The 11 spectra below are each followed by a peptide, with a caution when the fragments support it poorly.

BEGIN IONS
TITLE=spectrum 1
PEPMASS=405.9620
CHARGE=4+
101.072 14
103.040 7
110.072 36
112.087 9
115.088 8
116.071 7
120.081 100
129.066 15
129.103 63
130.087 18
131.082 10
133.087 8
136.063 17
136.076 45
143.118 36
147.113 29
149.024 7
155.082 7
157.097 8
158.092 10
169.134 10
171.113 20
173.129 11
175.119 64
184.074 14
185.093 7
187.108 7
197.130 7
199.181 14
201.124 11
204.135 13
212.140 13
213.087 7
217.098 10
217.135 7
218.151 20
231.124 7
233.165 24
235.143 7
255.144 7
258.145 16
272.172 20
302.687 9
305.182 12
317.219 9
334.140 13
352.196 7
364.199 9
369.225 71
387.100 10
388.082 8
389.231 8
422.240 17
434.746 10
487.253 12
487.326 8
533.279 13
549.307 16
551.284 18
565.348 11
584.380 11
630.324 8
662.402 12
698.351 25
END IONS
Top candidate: AGLSPTKHS[Phospho]PPVPPR (confidence 95%)
Modifications: phosphorylation on S9
Precursor neutral mass: 1619.819 Da
Peak annotations: {"175.119": "y1 +R", "272.172": "y2 +P", "369.225": "y3 +P", "565.348": "y5 +PV", "662.402": "y6 +P", "129.066": "b2 +AG", "158.092": "y1-NH3", "255.144": "y2-NH3", "352.196": "y3-NH3", "434.746": "y8-H3PO4++", "101.072": "a2", "258.145": "int. GLS", "110.072": "imm H", "112.087": "imm R-NH3"}

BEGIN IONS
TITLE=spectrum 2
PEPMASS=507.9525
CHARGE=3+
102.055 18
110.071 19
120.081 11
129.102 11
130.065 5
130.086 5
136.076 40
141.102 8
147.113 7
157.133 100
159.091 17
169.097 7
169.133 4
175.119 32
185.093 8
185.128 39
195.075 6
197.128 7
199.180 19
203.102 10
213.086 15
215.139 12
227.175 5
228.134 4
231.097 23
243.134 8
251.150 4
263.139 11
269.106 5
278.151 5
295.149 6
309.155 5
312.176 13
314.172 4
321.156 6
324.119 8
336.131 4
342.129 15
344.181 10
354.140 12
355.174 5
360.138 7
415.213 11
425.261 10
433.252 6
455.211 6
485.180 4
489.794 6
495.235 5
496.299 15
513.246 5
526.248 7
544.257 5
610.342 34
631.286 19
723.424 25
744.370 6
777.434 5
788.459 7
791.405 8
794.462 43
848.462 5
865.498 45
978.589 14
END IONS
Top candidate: ALETELAALNALHR (confidence 99%)
Modifications: none
Precursor neutral mass: 1520.836 Da
Peak annotations: {"175.119": "y1 +R", "312.176": "y2 +H", "425.261": "y3 +L", "496.299": "y4 +A", "610.342": "y5 +N", "723.424": "y6 +L", "794.462": "y7 +A", "865.498": "y8 +A", "433.252": "y8++", "978.589": "y9 +L", "489.794": "y9++", "185.128": "b2 +AL", "314.172": "b3 +E", "415.213": "b4 +T", "544.257": "b5 +E", "295.149": "y2-NH3", "777.434": "y7-NH3", "848.462": "y8-NH3", "526.248": "b5-H2O", "157.133": "a2", "203.102": "int. ET-CO", "213.086": "int. ET-H2O", "215.139": "int. LE-CO", "228.134": "int. LN", "231.097": "int. ET", "243.134": "int. LE", "251.150": "int. LH", "342.129": "int. ETE-H2O", "344.181": "int. LET", "360.138": "int. ETE", "102.055": "imm E", "110.071": "imm H"}

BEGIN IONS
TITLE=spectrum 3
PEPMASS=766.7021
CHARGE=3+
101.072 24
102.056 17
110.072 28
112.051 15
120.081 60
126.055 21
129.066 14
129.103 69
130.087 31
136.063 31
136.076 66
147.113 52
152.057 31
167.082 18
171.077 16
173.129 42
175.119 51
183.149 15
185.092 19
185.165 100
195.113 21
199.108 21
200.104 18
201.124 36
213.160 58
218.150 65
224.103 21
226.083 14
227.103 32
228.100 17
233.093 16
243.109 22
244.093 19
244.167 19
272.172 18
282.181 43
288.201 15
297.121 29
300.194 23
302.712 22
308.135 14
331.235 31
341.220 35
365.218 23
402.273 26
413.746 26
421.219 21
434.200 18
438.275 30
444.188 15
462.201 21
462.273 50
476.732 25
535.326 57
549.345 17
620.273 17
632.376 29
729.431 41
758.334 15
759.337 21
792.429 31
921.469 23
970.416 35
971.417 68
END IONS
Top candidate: VLSITTS[Phospho]PGAGANQEDQFALAK (confidence 60%) / VLSITT[Phospho]SPGAGANQEDQFALAK (confidence 15%) / VLSIT[Phospho]TSPGAGANQEDQFALAK (confidence 10%)
Localization is not certain.
Precursor neutral mass: 2297.084 Da
Peak annotations for the leading candidate: {"147.113": "y1 +K", "218.150": "y2 +A", "331.235": "y3 +L", "402.273": "y4 +A", "549.345": "y5 +F", "792.429": "y7 +DQ", "921.469": "y8 +E", "213.160": "b2 +VL", "300.194": "b3 +S", "129.103": "y1-H2O", "130.087": "y1-NH3", "201.124": "y2-NH3", "282.181": "b3-H2O", "185.165": "a2", "200.104": "int. AGA", "243.109": "int. GAN", "462.201": "int. DQFA", "101.072": "imm Q", "102.056": "imm E", "120.081": "imm F"}

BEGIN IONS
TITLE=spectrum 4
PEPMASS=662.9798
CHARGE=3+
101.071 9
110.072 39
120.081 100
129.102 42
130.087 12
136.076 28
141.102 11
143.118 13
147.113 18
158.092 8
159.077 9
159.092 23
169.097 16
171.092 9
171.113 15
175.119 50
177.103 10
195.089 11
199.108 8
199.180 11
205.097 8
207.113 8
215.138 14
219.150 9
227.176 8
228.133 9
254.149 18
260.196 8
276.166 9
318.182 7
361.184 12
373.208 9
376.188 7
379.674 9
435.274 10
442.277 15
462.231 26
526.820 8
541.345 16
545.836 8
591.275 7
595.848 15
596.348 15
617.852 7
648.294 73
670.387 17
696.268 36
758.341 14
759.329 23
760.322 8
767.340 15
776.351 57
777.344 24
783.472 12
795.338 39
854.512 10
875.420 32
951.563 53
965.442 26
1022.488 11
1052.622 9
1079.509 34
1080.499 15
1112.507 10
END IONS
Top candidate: GHSGGEGGGVLGFVQGETGER (confidence 99%)
Modifications: none
Precursor neutral mass: 1985.918 Da
Peak annotations: {"175.119": "y1 +R", "361.184": "y3 +GE", "462.231": "y4 +T", "591.275": "y5 +E", "648.294": "y6 +G", "776.351": "y7 +Q", "875.420": "y8 +V", "1022.488": "y9 +F", "1079.509": "y10 +G", "195.089": "b2 +GH", "696.268": "b9", "795.338": "b10 +V", "965.442": "b12 +LG", "1112.507": "b13 +F", "158.092": "y1-NH3", "758.341": "y7-H2O", "759.329": "y7-NH3", "379.674": "y7-H2O++", "767.340": "a10", "143.118": "int. LG-CO", "159.077": "int. TG", "171.113": "int. LG", "177.103": "int. GF-CO", "205.097": "int. GF", "228.133": "int. VQ", "318.182": "int. LGF", "101.071": "imm Q", "110.072": "imm H", "120.081": "imm F"}

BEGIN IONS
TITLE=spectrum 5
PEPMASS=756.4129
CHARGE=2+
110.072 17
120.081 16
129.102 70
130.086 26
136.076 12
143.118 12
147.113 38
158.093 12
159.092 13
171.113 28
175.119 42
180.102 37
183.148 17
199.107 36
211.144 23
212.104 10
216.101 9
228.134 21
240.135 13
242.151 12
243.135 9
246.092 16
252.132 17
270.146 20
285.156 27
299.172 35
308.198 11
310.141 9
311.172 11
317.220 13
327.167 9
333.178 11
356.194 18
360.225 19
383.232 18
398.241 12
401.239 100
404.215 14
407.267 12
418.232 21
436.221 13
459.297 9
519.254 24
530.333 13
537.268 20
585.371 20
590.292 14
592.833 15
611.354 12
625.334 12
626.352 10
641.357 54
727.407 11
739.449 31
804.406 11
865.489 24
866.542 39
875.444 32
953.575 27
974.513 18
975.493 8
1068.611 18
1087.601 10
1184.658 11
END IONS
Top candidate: WEKDSPLAPTIVR (confidence 90%)
Modifications: none
Precursor neutral mass: 1510.811 Da
Peak annotations: {"175.119": "y1 +R", "585.371": "y5", "866.542": "y8 +PLA", "953.575": "y9 +S", "1068.611": "y10 +D", "158.093": "y1-NH3", "159.092": "imm W"}

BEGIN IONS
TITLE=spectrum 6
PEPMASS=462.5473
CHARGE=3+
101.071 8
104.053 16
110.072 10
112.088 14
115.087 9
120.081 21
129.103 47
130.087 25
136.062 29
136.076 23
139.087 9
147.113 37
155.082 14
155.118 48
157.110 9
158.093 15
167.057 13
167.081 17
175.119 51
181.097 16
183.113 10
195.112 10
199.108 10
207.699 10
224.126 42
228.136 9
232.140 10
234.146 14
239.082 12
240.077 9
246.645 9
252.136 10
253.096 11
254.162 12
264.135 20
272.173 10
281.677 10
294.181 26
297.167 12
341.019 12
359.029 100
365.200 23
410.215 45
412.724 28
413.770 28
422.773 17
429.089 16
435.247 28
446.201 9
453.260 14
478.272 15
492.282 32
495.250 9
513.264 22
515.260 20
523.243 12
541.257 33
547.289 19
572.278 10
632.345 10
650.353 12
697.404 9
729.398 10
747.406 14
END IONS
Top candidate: RPS[Phospho]SMPGTPTFK (confidence 50%) / RPSS[Phospho]MPGTPTFK (confidence 50%)
Localization is not certain.
Precursor neutral mass: 1384.620 Da
Peak annotations for the leading candidate: {"147.113": "y1 +K", "294.181": "y2 +F", "492.282": "y4 +PT", "246.645": "y4++", "297.167": "y5++ +T", "650.353": "y6 +G", "747.406": "y7 +P", "254.162": "b2 +RP", "129.103": "y1-H2O", "130.087": "y1-NH3", "632.345": "y6-H2O", "729.398": "y7-H2O", "365.200": "y7-H2O++", "410.215": "b4-H3PO4", "541.257": "b5-H3PO4", "104.053": "imm M", "112.088": "imm R-NH3", "120.081": "imm F"}

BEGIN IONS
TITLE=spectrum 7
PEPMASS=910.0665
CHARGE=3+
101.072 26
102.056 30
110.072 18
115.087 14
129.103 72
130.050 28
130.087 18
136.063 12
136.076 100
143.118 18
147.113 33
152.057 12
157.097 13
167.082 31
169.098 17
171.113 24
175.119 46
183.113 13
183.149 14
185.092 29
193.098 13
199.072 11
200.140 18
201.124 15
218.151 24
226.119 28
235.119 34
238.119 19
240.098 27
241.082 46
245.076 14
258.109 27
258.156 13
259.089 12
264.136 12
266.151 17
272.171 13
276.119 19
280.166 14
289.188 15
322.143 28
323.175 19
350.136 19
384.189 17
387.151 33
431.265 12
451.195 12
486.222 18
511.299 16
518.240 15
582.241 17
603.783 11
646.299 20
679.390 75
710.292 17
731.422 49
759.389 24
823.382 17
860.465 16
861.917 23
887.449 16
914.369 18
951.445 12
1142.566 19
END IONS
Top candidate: GILSAS[Phospho]PPATTSDEDPSAQLQMEM[Oxidation]R (confidence 55%) / GILS[Phospho]ASPPATTSDEDPSAQLQMEM[Oxidation]R (confidence 15%) / GILS[Phospho]ASPPATTSDEDPSAQLQM[Oxidation]EMR (confidence 10%)
Localization is not certain.
Precursor neutral mass: 2727.178 Da
Peak annotations for the leading candidate: {"175.119": "y1 +R", "451.195": "y3 +EM[Oxidation]", "582.241": "y4 +M", "710.292": "y5 +Q", "823.382": "y6 +L", "951.445": "y7 +Q", "603.783": "y10++ +PSA", "171.113": "b2 +GI", "258.156": "y2-CH4SO", "518.240": "y4-CH4SO", "646.299": "y5-CH4SO", "1142.566": "y10-CH4SO", "143.118": "a2", "101.072": "imm Q", "102.056": "imm E"}

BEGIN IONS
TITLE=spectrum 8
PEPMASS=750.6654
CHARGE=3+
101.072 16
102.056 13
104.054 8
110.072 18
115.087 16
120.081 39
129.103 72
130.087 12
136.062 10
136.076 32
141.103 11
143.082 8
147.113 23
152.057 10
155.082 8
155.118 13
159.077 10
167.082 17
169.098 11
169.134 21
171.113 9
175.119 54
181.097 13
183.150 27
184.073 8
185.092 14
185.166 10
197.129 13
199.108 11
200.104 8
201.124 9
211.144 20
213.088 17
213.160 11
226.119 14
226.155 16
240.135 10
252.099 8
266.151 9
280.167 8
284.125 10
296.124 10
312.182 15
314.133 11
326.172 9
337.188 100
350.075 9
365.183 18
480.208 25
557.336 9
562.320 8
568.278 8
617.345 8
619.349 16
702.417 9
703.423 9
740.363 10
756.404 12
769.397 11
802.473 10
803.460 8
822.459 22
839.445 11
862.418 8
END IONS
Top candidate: [Gln->pyro-Glu]-QAS[Phospho]LDAGGNQQTIM[Oxidation]HGHIHR (confidence 90%)
Modifications: cyclisation to pyroglutamate on the N-terminus, phosphorylation on S3 and oxidation on M14
Precursor neutral mass: 2248.974 Da
Peak annotations: {"175.119": "y1 +R", "312.182": "y2 +H", "562.320": "y4 +HI", "619.349": "y5 +G", "756.404": "y6 +H", "350.075": "b3 +[Gln->pyro-Glu]-QAS[Phospho]", "839.445": "y7-CH4SO", "252.099": "b3-H3PO4", "365.183": "b4-H3PO4", "480.208": "b5-H3PO4", "155.082": "a2", "101.072": "imm Q", "104.054": "imm M", "110.072": "imm H"}

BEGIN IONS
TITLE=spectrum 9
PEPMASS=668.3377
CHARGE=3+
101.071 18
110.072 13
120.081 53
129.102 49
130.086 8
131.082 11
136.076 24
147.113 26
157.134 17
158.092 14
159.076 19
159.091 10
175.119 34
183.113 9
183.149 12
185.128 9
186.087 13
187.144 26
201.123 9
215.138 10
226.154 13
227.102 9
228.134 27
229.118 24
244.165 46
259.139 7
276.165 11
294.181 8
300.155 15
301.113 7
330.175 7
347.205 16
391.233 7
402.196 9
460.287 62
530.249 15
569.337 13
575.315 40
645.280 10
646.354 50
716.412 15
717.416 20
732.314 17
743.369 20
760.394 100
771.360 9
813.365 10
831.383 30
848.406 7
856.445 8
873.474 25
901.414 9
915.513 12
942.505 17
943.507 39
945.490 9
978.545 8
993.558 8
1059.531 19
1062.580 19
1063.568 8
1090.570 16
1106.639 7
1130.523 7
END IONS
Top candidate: ASDDKQSVLDALNADLATR (confidence 99%)
Modifications: none
Precursor neutral mass: 2001.991 Da
Peak annotations: {"175.119": "y1 +R", "276.165": "y2 +T", "347.205": "y3 +A", "460.287": "y4 +L", "575.315": "y5 +D", "646.354": "y6 +A", "760.394": "y7 +N", "873.474": "y8 +L", "1059.531": "y10 +DA", "159.076": "b2 +AS", "645.280": "b6", "732.314": "b7 +S", "831.383": "b8 +V", "530.249": "b10++ +LD", "1130.523": "b11 +A", "158.092": "y1-NH3", "259.139": "y2-NH3", "330.175": "y3-NH3", "743.369": "y7-NH3", "856.445": "y8-NH3", "813.365": "b8-H2O", "131.082": "a2", "157.134": "int. AL-CO", "185.128": "int. AL", "186.087": "int. NA", "201.123": "int. LD-CO", "228.134": "int. LN", "229.118": "int. LD", "300.155": "int. LDA", "301.113": "int. NAD", "101.071": "imm Q"}

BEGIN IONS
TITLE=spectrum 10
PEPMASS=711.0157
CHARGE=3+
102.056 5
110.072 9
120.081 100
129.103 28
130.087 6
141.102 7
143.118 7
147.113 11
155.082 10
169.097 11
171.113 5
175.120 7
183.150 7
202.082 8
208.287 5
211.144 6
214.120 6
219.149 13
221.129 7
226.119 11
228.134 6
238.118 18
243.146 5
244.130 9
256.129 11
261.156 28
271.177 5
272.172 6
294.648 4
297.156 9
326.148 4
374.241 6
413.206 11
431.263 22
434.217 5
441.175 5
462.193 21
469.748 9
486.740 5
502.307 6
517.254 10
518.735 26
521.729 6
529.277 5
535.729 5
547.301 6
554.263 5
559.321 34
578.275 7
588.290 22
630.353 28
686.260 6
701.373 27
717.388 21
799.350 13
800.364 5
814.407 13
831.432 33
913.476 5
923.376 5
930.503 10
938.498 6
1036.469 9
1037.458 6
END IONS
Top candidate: IPAQHT[Phospho]APGTFVNSAGAGLNK (confidence 98%)
Modifications: phosphorylation on T6
Precursor neutral mass: 2130.025 Da
Peak annotations: {"147.113": "y1 +K", "261.156": "y2 +N", "374.241": "y3 +L", "431.263": "y4 +G", "559.321": "y6 +GA", "630.353": "y7 +A", "717.388": "y8 +S", "831.432": "y9 +N", "930.503": "y10 +V", "211.144": "b2 +IP", "547.301": "b5 +AQH", "799.350": "b7 +T[Phospho]A", "129.103": "y1-H2O", "130.087": "y1-NH3", "243.146": "y2-H2O", "244.130": "y2-NH3", "814.407": "y9-NH3", "913.476": "y10-NH3", "701.373": "b7-H3PO4", "1036.469": "b10-H2O", "1037.458": "b10-NH3", "518.735": "b10-H2O++", "183.150": "a2", "141.102": "int. PA-CO", "143.118": "int. GL-CO", "155.082": "int. PG", "169.097": "int. PA", "171.113": "int. GL", "202.082": "int. NS", "214.120": "int. VN", "226.119": "int. APG", "228.134": "int. LN", "238.118": "int. PGT-H2O", "256.129": "int. PGT", "297.156": "int. PAQ", "434.217": "int. PAQH", "110.072": "imm H", "120.081": "imm F"}

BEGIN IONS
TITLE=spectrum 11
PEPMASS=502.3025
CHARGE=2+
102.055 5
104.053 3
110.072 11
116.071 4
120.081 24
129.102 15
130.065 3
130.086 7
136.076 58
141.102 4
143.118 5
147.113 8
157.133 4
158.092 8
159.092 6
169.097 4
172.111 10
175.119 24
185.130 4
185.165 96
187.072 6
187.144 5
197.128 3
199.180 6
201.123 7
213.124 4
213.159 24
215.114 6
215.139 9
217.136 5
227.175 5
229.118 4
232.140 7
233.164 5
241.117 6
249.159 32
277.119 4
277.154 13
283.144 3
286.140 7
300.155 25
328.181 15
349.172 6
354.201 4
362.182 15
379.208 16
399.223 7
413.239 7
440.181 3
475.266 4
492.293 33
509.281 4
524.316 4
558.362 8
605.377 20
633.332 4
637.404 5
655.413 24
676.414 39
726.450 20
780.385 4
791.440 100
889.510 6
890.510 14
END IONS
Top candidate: LVDAIIFGR (confidence 99%)
Modifications: none
Precursor neutral mass: 1002.590 Da
Peak annotations: {"175.119": "y1 +R", "232.140": "y2 +G", "379.208": "y3 +F", "492.293": "y4 +I", "605.377": "y5 +I", "676.414": "y6 +A", "791.440": "y7 +D", "890.510": "y8 +V", "213.159": "b2 +LV", "399.223": "b4 +DA", "158.092": "y1-NH3", "215.114": "y2-NH3", "362.182": "y3-NH3", "475.266": "y4-NH3", "185.165": "a2", "157.133": "int. AI-CO", "185.130": "int. AI", "187.072": "int. DA", "199.180": "int. II-CO", "227.175": "int. II", "286.140": "int. VDA", "300.155": "int. DAI", "413.239": "int. DAII", "120.081": "imm F"}

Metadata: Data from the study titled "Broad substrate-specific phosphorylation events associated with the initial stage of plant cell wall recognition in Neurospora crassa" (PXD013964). Organism: Neurospora crassa. Digestion enzyme: trypsin. MS used: Q Exactive.